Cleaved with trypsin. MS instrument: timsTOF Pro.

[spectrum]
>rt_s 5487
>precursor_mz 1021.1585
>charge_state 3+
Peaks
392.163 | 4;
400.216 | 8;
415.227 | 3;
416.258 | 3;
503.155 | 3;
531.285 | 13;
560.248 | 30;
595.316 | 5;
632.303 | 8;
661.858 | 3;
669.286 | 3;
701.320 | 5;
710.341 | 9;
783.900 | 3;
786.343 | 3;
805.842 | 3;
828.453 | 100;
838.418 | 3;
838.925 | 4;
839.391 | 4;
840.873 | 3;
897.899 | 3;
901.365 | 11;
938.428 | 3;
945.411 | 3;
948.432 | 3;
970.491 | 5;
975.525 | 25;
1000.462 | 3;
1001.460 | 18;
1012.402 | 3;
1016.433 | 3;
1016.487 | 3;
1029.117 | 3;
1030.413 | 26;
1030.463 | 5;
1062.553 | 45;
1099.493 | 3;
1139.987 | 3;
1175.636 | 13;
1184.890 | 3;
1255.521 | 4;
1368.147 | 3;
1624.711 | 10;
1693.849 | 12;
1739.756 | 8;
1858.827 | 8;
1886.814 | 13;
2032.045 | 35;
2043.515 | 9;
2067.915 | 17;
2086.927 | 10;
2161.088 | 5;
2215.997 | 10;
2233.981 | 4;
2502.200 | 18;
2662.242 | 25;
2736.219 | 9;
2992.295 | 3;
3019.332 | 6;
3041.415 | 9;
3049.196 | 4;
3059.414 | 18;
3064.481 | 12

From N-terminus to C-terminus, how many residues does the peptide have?
The peptide has 26 residues.

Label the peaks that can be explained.
* 416.258 = y3
* 531.285 = y4
* 828.453 = y7
* 975.525 = y8
* 1062.553 = y9
* 1175.636 = y10
* 661.858 = y11^2
* 1693.849 = y14
* 2032.045 = y17
* 2161.088 = y18
* 2502.200 = y21
* 2662.242 = y22
* 400.216 = b4
* 560.248 = b5
* 786.343 = b7
* 901.365 = b8
* 1030.413 = b9
* 1255.521 = b11
* 1624.711 = b14
* 1739.756 = b15
* 1886.814 = b16
* 2086.927 = b18
* 2233.981 = b19
* 838.418 = y14-18^2
* 1012.402 = b9-18
* 2215.997 = b19-18
* 1858.827 = a16
* 595.316 = internal PQIQQ
* 710.341 = internal PQIQQD
* 838.925 = y14-18^2 isotope

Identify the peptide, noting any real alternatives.
SALQC(+57.02)PEDEPQIQQDFLSFPSIDLQR - 99%